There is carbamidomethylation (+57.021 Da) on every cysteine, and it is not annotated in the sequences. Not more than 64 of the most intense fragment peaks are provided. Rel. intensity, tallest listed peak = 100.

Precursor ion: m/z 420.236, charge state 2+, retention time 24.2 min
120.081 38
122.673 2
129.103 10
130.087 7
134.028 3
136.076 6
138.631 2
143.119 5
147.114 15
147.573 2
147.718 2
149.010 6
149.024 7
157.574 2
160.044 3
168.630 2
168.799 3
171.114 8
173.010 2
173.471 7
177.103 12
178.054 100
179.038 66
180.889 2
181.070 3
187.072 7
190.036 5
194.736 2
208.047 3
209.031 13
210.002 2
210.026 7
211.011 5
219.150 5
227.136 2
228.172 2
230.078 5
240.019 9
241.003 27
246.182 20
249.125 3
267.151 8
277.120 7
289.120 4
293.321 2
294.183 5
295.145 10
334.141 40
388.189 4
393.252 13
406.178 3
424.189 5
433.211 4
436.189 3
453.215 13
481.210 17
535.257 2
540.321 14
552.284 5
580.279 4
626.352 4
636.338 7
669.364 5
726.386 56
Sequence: IGEFFVK (prob. 99%)
Share of listed intensity explained: 39%; Bonds covered: 6 of 6; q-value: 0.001; Protein match: Uncharacterized protein (KsCSTR_19140, Q1Q2F1); Taxon: Kuenenia stuttgartiensis
Interpreted peaks:
120.081 38 F immonium
122.673 2 ?
129.103 10 y1-18
130.087 7 y1-17
134.028 3 ?
136.076 6 ?
138.631 2 ?
143.119 5 a2
147.114 15 y1
147.573 2 ?
147.718 2 ?
149.010 6 ?
149.024 7 ?
157.574 2 ?
160.044 3 ?
168.630 2 ?
168.799 3 ?
171.114 8 b2
173.010 2 ?
173.471 7 ?
177.103 12 ?
178.054 100 ?
179.038 66 ?
180.889 2 ?
181.070 3 ?
187.072 7 ?
190.036 5 ?
194.736 2 ?
208.047 3 ?
209.031 13 ?
210.002 2 ?
210.026 7 ?
211.011 5 ?
219.150 5 ?
227.136 2 ?
228.172 2 y2-18
230.078 5 ?
240.019 9 ?
241.003 27 ?
246.182 20 y2
249.125 3 ?
267.151 8 ?
277.120 7 ?
289.120 4 ?
293.321 2 ?
294.183 5 ?
295.145 10 ?
334.141 40 internal GEF
388.189 4 ?
393.252 13 y3
406.178 3 internal EFF-18
424.189 5 internal EFF
433.211 4 ?
436.189 3 ?
453.215 13 ?
481.210 17 internal GEFF
535.257 2 ?
540.321 14 y4
552.284 5 ?
580.279 4 ?
626.352 4 ?
636.338 7 ?
669.364 5 y5
726.386 56 y6

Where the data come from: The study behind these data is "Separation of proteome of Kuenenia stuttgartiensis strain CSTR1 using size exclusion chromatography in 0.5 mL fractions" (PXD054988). The sample was taken from Candidatus Kuenenia stuttgartensis. Conditions of this sample: run type: fraction series; strain: CSTR1; material: cell extract; extract: size exclusion fraction F4 (0.5 mL); fraction: F4. The peptides come from proteins digested with trypsin. Which instrument and fragmentation? Orbitrap Fusion and HCD.